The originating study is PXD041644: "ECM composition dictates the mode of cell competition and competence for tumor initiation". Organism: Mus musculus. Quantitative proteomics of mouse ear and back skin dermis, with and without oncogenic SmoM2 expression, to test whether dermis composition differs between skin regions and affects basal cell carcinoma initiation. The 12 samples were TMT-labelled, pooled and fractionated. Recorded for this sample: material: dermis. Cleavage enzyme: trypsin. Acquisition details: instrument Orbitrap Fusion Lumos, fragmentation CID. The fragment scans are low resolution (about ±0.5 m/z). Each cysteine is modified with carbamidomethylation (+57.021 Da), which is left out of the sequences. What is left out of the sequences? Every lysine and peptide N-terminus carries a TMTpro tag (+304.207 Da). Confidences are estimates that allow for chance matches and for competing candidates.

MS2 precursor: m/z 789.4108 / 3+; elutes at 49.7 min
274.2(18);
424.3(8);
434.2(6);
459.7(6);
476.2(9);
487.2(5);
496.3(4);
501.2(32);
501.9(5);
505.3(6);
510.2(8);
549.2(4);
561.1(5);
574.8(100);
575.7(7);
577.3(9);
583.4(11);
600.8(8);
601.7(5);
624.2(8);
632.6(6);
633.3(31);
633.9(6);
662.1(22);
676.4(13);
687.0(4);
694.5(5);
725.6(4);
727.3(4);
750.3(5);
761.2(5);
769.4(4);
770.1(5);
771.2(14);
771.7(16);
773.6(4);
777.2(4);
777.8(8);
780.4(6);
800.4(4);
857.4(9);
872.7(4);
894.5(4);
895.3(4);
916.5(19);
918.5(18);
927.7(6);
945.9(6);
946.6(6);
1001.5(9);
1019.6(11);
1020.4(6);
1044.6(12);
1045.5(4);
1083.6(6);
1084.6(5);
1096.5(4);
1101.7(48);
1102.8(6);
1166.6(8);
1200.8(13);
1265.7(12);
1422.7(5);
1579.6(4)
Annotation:
mz,ion
274.2,y2
424.3,b5++
434.2,b1
476.2,y4
577.3,y5
600.8,y11++
633.3,b9++
662.1,b10++
769.4,y7-H2O
916.5,y8
918.5,b6
1001.5,b7-H2O
1019.6,b7
1020.4,b7 isotope
1044.6,y9
1045.5,y9 isotope
1083.6,y10-H2O
1096.5,b18++
1101.7,y10
1102.8,y10 isotope
1166.6,b8
1200.8,y11
1265.7,b9
Peptide matches:
1. EDLQGATFVGQEPLTSDVR [high, 99%]
Mods: only the fixed ones; Theoretical neutral mass: 2365.2086 Da; Error: +0.8 ppm; Intensity explained: 44%; Bond coverage: 12 of 18; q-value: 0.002; From protein: Integrin alpha-L (Itgal, P24063)